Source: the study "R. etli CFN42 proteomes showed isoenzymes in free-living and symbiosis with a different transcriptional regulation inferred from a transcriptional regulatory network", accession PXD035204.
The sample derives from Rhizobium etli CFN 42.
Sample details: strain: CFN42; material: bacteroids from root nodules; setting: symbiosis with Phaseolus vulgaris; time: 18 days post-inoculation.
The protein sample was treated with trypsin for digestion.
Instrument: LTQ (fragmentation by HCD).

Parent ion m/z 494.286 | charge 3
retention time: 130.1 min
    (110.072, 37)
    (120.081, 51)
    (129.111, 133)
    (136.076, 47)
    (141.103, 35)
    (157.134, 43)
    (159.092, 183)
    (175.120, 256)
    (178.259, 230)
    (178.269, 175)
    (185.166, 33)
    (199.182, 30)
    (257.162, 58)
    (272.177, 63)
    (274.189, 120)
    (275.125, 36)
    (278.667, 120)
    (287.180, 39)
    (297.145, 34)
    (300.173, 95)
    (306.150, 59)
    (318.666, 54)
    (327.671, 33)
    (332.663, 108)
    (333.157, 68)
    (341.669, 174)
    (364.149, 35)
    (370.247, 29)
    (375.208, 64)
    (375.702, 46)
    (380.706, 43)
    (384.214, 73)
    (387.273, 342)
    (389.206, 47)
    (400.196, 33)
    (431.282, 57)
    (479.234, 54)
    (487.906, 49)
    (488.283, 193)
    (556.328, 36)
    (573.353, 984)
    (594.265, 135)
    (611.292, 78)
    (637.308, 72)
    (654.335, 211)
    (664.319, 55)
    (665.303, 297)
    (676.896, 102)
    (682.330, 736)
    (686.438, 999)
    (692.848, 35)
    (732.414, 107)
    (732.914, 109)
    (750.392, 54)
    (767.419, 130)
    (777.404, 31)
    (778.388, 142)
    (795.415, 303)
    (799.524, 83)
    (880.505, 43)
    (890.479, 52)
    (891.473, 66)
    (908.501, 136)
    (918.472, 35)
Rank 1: QDRPNAILWLVR
Match confidence: firm, 99%
Competing matches: -
Modified residues: none | Molecular formula: C67H109N21O17 | Calculated mass: 1479.8310 Da | Intensity explained: 79% | Bonds covered: 9 of 11 | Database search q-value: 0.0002 | Protein's organism: Rhizobium etli | Neutral mass: 1479.836 Da | Order not shown by the fragments: D2-R3, P4-N5
Labelled peaks:
    (110.072, 37) [?]
    (120.081, 51) [?]
    (129.111, 133) [?]
    (136.076, 47) [?]
    (141.103, 35) [?]
    (157.134, 43) [?]
    (159.092, 183) [immonium W]
    (175.120, 256) [y1]
    (178.259, 230) [?]
    (178.269, 175) [?]
    (185.166, 33) [?]
    (199.182, 30) [?]
    (257.162, 58) [y2-NH3]
    (272.177, 63) [int LW-CO]
    (274.189, 120) [y2]
    (275.125, 36) [?]
    (278.667, 120) [y4-NH3++]
    (287.180, 39) [y4++]
    (297.145, 34) [b5-H2O++]
    (300.173, 95) [int LW]
    (306.150, 59) [b5++]
    (318.666, 54) [?]
    (327.671, 33) [?]
    (332.663, 108) [b6-H2O++]
    (333.157, 68) [b6-NH3++]
    (341.669, 174) [b6++]
    (364.149, 35) [?]
    (370.247, 29) [y3-NH3]
    (375.208, 64) [?]
    (375.702, 46) [?]
    (380.706, 43) [?]
    (384.214, 73) [?]
    (387.273, 342) [y3]
    (389.206, 47) [b7-H2O++]
    (400.196, 33) [b3]
    (431.282, 57) [?]
    (479.234, 54) [b4-H2O]
    (487.906, 49) [?]
    (488.283, 193) [p-H2O+++]
    (556.328, 36) [y4-NH3]
    (573.353, 984) [y4]
    (594.265, 135) [b5-NH3]
    (611.292, 78) [b5]
    (637.308, 72) [?]
    (654.335, 211) [a6]
    (664.319, 55) [b6-H2O]
    (665.303, 297) [b6-NH3]
    (676.896, 102) [y11++]
    (682.330, 736) [b6]
    (686.438, 999) [y5]
    (692.848, 35) [?]
    (732.414, 107) [?]
    (732.914, 109) [?]
    (750.392, 54) [?]
    (767.419, 130) [a7]
    (777.404, 31) [b7-H2O]
    (778.388, 142) [b7-NH3]
    (795.415, 303) [b7]
    (799.524, 83) [y6]
    (880.505, 43) [a8]
    (890.479, 52) [?]
    (891.473, 66) [b8-NH3]
    (908.501, 136) [b8]
    (918.472, 35) [?]